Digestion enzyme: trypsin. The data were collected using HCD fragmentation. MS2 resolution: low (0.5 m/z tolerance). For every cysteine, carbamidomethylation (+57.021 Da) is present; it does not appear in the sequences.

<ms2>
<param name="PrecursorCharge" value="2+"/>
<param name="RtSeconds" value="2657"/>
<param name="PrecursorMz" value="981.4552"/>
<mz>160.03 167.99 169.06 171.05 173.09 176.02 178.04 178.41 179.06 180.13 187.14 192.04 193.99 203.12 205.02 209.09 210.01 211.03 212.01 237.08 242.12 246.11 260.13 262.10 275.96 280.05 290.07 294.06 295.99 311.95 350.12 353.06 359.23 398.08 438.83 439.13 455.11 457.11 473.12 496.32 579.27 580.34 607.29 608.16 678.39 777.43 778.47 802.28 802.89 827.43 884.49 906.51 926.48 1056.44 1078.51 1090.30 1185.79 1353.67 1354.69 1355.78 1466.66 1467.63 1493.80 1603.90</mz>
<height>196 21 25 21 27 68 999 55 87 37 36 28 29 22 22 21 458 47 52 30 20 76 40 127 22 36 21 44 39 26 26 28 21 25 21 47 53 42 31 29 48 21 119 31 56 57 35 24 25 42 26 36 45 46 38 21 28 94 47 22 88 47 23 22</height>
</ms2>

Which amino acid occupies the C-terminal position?
The residue is lysine (K).

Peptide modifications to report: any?
Yes - cyclisation to pyroglutamate on the N-terminus.

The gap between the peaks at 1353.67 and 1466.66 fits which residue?
The match is leucine or isoleucine (L/I): gap 112.99, residue mass 113.08.

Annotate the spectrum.
y2 = 260.13, y3 = 359.23, y4 = 496.32, a5 = 579.27, b5 = 607.29, b5 13C = 608.16, b6 = 678.39, b7 = 777.43, b7 13C = 778.47, y7 = 884.49, b8 = 906.51, b10 = 1078.51, b12 = 1353.67, b12 13C = 1354.69, b13 = 1466.66, b13 13C = 1467.63

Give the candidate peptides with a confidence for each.
[-17.0265]-QQTEHAVEGDCDIHVLK [confident]

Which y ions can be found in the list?
y2, y3, y4 and y7.

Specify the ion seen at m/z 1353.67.
m/z: 1353.67 | Ion: b12 | Description: the first 12 residues (QQTEHAVEGDCD), charge 1+